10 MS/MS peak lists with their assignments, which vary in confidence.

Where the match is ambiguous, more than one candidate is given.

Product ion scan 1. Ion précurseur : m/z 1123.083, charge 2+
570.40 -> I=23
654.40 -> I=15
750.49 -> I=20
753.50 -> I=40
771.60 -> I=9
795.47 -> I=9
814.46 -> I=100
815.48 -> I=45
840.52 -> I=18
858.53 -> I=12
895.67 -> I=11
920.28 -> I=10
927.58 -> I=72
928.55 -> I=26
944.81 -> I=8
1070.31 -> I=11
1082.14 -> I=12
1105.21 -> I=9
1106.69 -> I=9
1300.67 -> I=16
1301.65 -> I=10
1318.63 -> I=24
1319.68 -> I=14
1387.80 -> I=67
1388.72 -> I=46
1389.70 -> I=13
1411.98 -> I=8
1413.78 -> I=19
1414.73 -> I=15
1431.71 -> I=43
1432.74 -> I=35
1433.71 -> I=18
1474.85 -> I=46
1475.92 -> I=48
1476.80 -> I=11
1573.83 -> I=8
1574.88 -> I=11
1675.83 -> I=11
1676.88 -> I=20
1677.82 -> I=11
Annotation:
570.40,y5
814.46,y7 +PM(+15.99)
927.58,y8 +L
1387.80,y12
1474.85,y13 +S
1573.83,y14 +V
944.81,y18^2+
771.60,b8
858.53,b9 +S
1318.63,b13
1431.71,b14 +L
1675.83,b16 +PM(+15.99)
654.40,b7-18
753.50,b8-18
840.52,b9-18
1300.67,b13-18
1413.78,b14-18
815.48,y7 isotope
928.55,y8 isotope
1319.68,b13 isotope
1388.72,y12 isotope
1432.74,b14 isotope
1475.92,y13 isotope
Assignment: N(+0.98)EIVGGTVSPSYILPM(+15.99)PGLQR
Reliability: 0.80
Precursor neutral mass: 2244.151 Da

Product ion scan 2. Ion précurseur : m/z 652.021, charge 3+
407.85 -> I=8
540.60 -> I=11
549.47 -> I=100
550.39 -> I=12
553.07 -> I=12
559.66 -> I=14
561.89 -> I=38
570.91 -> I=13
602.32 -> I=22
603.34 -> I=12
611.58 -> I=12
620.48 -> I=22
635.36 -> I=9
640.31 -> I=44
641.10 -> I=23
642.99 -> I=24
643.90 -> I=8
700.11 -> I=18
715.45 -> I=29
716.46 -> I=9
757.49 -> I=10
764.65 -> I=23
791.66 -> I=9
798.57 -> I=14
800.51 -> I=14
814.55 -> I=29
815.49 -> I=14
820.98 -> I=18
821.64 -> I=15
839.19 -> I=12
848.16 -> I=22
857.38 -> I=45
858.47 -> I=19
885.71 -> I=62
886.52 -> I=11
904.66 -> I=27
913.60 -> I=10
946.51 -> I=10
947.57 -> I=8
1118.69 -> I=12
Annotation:
602.32,y5
715.45,y6 +L
814.55,y7 +V
407.85,y7^2+
549.47,y10^2+ +PSV
800.51,y16^2+
570.91,b12^2+
620.48,b13^2+ +V
798.57,b16^2+ +LNE
561.89,b12-18^2+
848.16,b17^2+ or y17-18^2+
857.38,b9 or y17^2+
904.66,b18^2+ or y18-18^2+
913.60,y8 or y18^2+
716.46,y6 isotope
815.49,y7 isotope
Assignment: QIISN(+0.98)GGGEPSVVLNEVIK
Reliability: 0.70
Precursor neutral mass: 1953.041 Da

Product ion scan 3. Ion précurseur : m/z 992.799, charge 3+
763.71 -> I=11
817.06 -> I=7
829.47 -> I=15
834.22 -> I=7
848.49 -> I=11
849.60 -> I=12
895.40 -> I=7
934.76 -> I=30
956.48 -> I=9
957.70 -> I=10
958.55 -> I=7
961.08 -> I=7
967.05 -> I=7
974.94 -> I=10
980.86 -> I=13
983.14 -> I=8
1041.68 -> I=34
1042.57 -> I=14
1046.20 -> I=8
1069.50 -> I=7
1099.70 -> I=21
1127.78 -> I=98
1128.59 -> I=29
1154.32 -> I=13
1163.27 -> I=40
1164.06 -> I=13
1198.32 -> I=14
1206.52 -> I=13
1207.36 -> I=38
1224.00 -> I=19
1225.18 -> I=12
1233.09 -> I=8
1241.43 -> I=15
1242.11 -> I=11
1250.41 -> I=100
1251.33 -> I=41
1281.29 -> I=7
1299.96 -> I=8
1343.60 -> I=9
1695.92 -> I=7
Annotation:
956.48,y10
1069.50,y11 +I
763.71,y15^2+
1695.92,y17 +GL
848.49,y17^2+
934.76,y19^2+ +GD
1041.68,y21^2+ +VN(+0.98)
1127.78,y23^2+ +GD
1163.27,y24^2+ +A
1206.52,y25^2+ +S
1250.41,y26^2+ +S
1299.96,y27^2+ +V
1343.60,y28^2+ +S
895.40,b10
1281.29,b14
983.14,y20-18^2+
1154.32,y24-18^2+
Assignment: SGFSVSSAGDVN(+0.98)GDGLDDLIIGAHSANNTGK
Reliability: 0.85
Precursor neutral mass: 2975.375 Da; Order taken from the database: S1-F3, G9-D10, V11-N12, G13-D14, G15-L16, D17-I20, G22-K31

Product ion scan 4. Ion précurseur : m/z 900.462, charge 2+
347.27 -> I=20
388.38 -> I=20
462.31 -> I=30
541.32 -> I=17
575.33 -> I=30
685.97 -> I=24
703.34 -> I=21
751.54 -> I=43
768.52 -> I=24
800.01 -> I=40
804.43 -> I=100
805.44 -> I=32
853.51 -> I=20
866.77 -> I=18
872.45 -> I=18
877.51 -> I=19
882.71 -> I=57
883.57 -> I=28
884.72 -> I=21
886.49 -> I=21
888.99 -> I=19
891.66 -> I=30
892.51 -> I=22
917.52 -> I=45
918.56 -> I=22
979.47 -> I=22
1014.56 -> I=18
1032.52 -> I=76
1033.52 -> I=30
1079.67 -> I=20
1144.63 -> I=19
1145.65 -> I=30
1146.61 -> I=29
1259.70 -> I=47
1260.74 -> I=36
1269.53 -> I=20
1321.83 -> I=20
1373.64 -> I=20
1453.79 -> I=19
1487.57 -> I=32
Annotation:
347.27,y3 +N(+0.98)GR
462.31,y4 +D
575.33,y5 +I
703.34,y6 +Q
804.43,y7 +T
917.52,y8 +L
1032.52,y9 +D
1145.65,y10 +L
1259.70,y11 +N
541.32,b6
768.52,b8 +NL
1453.79,b14
1014.56,y9-18
979.47,b10-17
1079.67,b11-18
1321.83,b13-17
891.66,parent-18^2+
805.44,y7 isotope
918.56,y8 isotope
1033.52,y9 isotope
1260.74,y11 isotope
Assignment: LAGADLNLDLTQIDN(+0.98)GR
Reliability: 0.95
Precursor neutral mass: 1798.909 Da; Order taken from the database: L1-L6, N15-R17

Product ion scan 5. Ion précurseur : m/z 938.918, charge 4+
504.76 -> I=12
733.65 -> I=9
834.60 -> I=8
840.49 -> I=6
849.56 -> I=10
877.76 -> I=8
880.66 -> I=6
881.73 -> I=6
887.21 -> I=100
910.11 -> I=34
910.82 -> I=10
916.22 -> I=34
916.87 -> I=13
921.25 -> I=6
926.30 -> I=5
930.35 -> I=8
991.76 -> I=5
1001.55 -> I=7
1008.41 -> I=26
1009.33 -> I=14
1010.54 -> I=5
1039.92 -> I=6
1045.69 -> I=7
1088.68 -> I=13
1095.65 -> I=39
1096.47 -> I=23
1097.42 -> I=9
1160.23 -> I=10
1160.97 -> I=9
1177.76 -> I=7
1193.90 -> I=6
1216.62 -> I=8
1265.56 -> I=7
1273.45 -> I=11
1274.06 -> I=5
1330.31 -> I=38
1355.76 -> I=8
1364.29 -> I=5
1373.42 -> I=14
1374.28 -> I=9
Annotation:
1008.41,y8
504.76,y8^2+
1095.65,y9 +S
1160.97,y31^3+
1273.45,b24^2+
887.21,b25^3+ +I
1373.42,b26^2+ +S
916.22,b26^3+
1045.69,b29^3+ +PEY
1160.23,b32^3+ +QSQ
1364.29,b26-18^2+
1009.33,y8 isotope
1096.47,y9 isotope
Assignment: TGNTN(+0.98)GDSDHTAISHFSQEITTDNISPEYQSQTR
Reliability: 0.30
Other possibilities: TGN(+0.98)TNGDSDHTAISHFSQEITTDNISPEYQSQTR 0.05
Precursor neutral mass: 3751.643 Da

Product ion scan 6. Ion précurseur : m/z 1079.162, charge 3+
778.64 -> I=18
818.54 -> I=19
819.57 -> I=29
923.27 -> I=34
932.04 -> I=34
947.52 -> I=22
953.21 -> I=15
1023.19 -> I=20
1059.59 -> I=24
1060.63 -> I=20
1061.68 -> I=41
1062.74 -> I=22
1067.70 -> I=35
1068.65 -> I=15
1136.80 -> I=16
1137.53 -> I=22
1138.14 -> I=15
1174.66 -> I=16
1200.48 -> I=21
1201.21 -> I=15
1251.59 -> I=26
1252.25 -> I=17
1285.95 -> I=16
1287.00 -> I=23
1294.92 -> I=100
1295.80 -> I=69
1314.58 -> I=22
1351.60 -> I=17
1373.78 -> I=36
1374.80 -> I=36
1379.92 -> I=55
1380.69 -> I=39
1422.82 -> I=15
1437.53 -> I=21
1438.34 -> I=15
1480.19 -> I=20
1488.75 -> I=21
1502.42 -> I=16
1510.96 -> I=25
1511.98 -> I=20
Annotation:
818.54,y7
1059.59,y9 +LQ
1373.78,y13
1488.75,y14 +N(+0.98)
1023.19,y20^2+
1294.92,y25^2+
1351.60,y26^2+ +I
1379.92,y27^2+ +G
1437.53,y28^2+ +D
1510.96,y29^2+ +F
932.04,b18^2+
1136.80,y22^2+ or b23-18^2+
1060.63,y9 isotope
1374.80,y13 isotope
Assignment: QSFDGISNDNLSSHASSN(+0.98)GGSLLQNITDNNK
Reliability: 0.50
Other possibilities: QSFDGISNDNLSSHASSNGGSLLQN(+0.98)ITDNNK 0.10; QSFDGISNDNLSSHASSNGGSLLQNITDNN(+0.98)K 0.10; QSFDGISNDNLSSHASSNGGSLLQNITDN(+0.98)NK 0.10
Precursor neutral mass: 3234.464 Da

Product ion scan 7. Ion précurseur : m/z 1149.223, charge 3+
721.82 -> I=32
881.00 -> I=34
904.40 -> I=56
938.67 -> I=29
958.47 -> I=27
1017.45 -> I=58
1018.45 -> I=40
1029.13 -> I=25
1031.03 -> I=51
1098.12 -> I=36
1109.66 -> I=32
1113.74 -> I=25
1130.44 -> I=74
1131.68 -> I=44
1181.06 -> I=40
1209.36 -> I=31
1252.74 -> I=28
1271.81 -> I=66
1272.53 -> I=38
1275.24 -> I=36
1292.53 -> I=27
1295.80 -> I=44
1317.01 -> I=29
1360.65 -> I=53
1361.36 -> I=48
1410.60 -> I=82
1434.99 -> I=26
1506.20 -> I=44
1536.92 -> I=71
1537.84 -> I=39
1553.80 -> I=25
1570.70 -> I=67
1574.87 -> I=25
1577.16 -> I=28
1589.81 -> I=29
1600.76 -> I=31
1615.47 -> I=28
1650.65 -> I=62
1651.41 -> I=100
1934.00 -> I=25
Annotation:
904.40,y9
1017.45,y10 +I
1130.44,y11 +I
881.00,y17^2+
938.67,y18^2+ +D
1209.36,y23^2+
1252.74,y24^2+ +S
1360.65,y26^2+ +ES
1410.60,y27^2+ +V
1570.70,b16
1934.00,b19 +DTM(+15.99)
1271.81,b25^2+
1536.92,b30^2+
1600.76,b32^2+ +GA
1650.65,b33^2+ +V
1553.80,b16-17
958.47,b19-18^2+
1018.45,y10 isotope
Assignment: DLAGNGVVESSN(+0.98)NQAIDTM(+15.99)APTLIISDDNVGAVK
Reliability: 0.30
Other possibilities: DLAGNGVVESSNN(+0.98)QAIDTM(+15.99)APTLIISDDNVGAVK 0.30; DLAGNGVVESSNNQ(+0.98)AIDTM(+15.99)APTLIISDDNVGAVK 0.10; DLAGN(+0.98)GVVESSNNQAIDTM(+15.99)APTLIISDDNVGAVK 0.05
Precursor neutral mass: 3444.647 Da

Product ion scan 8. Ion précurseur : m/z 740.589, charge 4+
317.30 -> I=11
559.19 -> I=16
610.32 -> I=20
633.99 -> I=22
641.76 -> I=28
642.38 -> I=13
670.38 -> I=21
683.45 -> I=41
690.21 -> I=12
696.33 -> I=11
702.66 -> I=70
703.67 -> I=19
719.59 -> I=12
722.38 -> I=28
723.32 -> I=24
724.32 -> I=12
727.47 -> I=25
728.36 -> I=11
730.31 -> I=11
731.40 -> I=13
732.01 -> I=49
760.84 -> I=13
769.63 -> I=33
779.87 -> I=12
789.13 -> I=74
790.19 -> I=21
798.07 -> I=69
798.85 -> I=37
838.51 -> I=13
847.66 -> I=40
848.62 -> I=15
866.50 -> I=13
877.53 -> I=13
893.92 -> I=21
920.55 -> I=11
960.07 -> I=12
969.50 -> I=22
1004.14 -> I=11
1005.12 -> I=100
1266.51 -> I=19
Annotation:
696.33,y6
641.76,y12^2+
769.63,y15^2+ +GTP
798.07,y16^2+ +G
847.66,y17^2+ +V
670.38,y21^3+
1266.51,b13
633.99,b13^2+
838.51,y17-18^2+
960.07,y20-18^2+
730.31,b7-18
877.53,b8-18
731.40,b7-17 or b16-18^2+
Assignment: MMTVN(+0.98)GLFGAGDAVGGTPHAFSSGSFTEGR
Reliability: 0.65
Precursor neutral mass: 2958.327 Da

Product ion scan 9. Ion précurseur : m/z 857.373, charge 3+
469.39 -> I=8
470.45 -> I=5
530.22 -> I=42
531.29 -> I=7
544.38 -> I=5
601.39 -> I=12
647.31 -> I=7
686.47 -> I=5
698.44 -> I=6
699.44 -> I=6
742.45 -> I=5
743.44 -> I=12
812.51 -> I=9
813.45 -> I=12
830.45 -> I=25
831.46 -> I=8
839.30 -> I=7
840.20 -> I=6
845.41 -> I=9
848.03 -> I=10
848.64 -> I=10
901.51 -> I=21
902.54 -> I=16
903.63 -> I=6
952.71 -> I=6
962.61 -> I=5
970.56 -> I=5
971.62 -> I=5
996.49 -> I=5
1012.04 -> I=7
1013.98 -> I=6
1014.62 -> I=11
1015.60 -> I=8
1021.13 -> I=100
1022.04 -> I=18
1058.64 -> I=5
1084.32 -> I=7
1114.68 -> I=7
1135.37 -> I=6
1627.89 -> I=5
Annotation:
530.22,y4
601.39,y5 +A
830.45,y7 +DN
1058.64,y9 +DI
1013.98,y18^2+
1135.37,y20^2+ +EI
544.38,b5
1627.89,b15
1021.13,b19^2+
812.51,y7-18
813.45,y7-17
699.44,b7-17
1012.04,b19-18^2+
531.29,y4 isotope
831.46,y7 isotope
Assignment: VMAEIN(+0.98)GGEFNDYADIDNAPEER
Reliability: 0.70
Other possibilities: VMAEINGGEFN(+0.98)DYADIDNAPEER 0.15
Precursor neutral mass: 2569.097 Da

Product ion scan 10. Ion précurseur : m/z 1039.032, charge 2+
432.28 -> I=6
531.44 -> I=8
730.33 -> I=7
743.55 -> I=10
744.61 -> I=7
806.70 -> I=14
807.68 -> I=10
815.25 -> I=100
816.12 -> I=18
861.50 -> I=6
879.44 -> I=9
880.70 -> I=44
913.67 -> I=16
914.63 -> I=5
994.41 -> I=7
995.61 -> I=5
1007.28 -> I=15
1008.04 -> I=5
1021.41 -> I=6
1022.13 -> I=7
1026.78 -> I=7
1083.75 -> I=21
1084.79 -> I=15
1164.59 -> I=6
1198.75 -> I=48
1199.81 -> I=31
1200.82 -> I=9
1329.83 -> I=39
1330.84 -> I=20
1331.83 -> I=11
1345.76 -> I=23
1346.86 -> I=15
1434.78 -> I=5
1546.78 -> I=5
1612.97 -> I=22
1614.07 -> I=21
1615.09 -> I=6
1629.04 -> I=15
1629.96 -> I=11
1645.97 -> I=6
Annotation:
432.28,y4
531.44,y5 +V
743.55,y7 +VI
913.67,y9 +GI
1026.78,y10 +L
1083.75,y11 +G
1198.75,y12 +N(+0.98)
1329.83,y13 +M
1612.97,y16 +PSV
880.70,y17^2+ +M(+15.99)
879.44,b8
994.41,b9 +N(+0.98)
1164.59,b11 +GL
1546.78,b15
1645.97,b16 +V
730.33,b7-18
861.50,b8-18
914.63,y9 isotope
1084.79,y11 isotope
1199.81,y12 isotope
1330.84,y13 isotope
1614.07,y16 isotope
Assignment: STEM(+15.99)PSVMN(+0.98)GLGIVIVSTPK
Reliability: 0.90
Other possibilities: STEMPSVM(+15.99)N(+0.98)GLGIVIVSTPK 0.10
Precursor neutral mass: 2076.049 Da; Order taken from the database: S1-E3, P5-V7, G12-I13, V14-I15, S17-K20

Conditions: The study's record names Bathymodiolus thermophilus and Bathymodiolus azoricus. Sample details: material: gill tissue. Digestion: trypsin. Fragments were measured at unit resolution, so match them within 0.5 m/z.